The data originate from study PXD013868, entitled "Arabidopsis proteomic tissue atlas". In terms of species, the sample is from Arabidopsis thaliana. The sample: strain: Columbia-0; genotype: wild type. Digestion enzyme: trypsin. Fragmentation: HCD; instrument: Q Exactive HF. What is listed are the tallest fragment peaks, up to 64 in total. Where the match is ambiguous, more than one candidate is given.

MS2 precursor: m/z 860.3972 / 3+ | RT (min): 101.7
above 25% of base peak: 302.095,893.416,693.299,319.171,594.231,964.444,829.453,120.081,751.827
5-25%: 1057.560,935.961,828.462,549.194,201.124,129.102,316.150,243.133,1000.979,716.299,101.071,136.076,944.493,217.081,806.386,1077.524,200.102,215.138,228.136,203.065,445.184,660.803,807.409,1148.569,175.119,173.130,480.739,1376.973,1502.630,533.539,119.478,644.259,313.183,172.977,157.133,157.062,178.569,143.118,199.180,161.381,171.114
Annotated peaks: 175.119 (y1 +R) | 319.171 (y3 +GS) | 594.231 (y5 +C(+57.02)N(+0.98)) | 693.299 (y6 +V) | 806.386 (y7 +L) | 893.416 (y8 +S) | 964.444 (y9 +A) | 1077.524 (y10 +L) | 1148.569 (y11 +A) | 217.081 (b2 +SE) | 716.299 (b12^2) | 1502.630 (b13 +A) | 751.827 (b13^2) | 173.130 (internal SL-CO) | 200.102 (internal AQ) | 201.124 (internal SL) | 313.183 (internal QAL) | 101.071 (immonium Q) | 120.081 (immonium F) | 136.076 (immonium Y)
Candidate: SEEYADRYFAAQALASLVC(+57.02)N(+0.98)GSR
How sure: 0.90
Alternatives: -
PTMs: carbamidomethylation on C19 and deamidation on N20
Monoisotopic mass: 2578.1758 Da
Explained intensity: 52%
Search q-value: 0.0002
Observed mass: 2578.170 Da
Stretches of unproven order: S1-E2, E3-Q12, C19-N20, G21-S22